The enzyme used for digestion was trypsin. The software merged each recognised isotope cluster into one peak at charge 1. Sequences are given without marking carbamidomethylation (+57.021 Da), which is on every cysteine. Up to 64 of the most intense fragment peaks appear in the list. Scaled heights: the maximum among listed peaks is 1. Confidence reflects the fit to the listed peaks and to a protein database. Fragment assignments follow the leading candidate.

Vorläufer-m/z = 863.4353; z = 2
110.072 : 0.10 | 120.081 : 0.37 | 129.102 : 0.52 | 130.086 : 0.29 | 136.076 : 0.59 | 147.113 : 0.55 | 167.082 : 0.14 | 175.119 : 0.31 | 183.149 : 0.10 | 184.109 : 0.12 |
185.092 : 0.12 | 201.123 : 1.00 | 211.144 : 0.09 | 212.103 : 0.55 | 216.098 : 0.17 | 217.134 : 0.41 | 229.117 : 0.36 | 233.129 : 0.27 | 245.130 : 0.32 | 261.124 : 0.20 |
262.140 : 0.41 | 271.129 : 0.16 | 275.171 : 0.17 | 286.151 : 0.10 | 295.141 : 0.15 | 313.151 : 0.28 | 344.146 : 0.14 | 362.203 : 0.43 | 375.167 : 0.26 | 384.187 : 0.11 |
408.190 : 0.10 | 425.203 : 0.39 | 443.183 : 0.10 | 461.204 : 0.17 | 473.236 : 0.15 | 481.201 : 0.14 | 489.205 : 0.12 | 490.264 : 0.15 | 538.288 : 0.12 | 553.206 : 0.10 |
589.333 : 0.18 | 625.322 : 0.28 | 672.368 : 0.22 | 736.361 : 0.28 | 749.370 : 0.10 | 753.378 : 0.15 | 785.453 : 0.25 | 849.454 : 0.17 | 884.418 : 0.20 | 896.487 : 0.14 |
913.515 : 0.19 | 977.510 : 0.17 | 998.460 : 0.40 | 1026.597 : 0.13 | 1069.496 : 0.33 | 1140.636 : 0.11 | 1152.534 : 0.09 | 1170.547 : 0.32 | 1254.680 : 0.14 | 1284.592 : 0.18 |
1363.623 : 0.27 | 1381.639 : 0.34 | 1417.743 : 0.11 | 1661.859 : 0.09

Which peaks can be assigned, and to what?
120.081 = imm F, 129.102 = y1-H2O, 130.086 = y1-NH3, 136.076 = imm Y, 147.113 = y1, 201.123 = y2-NH3, 216.098 = int(SGA), 217.134 = a2, 245.130 = b2, 275.171 = y3, 362.203 = y4, 375.167 = int(PYN), 408.190 = b3, 473.236 = y5-NH3, 490.264 = y5, 589.333 = y6, 672.368 = y7-CH4SO, 736.361 = y7, 749.370 = b6, 785.453 = y8-CH4SO, 849.454 = y8, 913.515 = y9-CH4SO, 977.510 = y9, 1026.597 = y10-CH4SO, 1140.636 = y11-CH4SO, 1254.680 = y12-CH4SO, 1417.743 = y13-CH4SO

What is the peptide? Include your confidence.
  FPYNNLQLM[Oxidation]VQSGAK (99%)

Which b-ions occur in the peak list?
b2, b3 and b6.

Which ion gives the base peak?
The signal at m/z 201.123 is annotated y2-NH3: the last 2 residues (AK), charge 1+ after loss of ammonia.

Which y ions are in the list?
y1, y3, y4, y5, y6, y7, y8 and y9.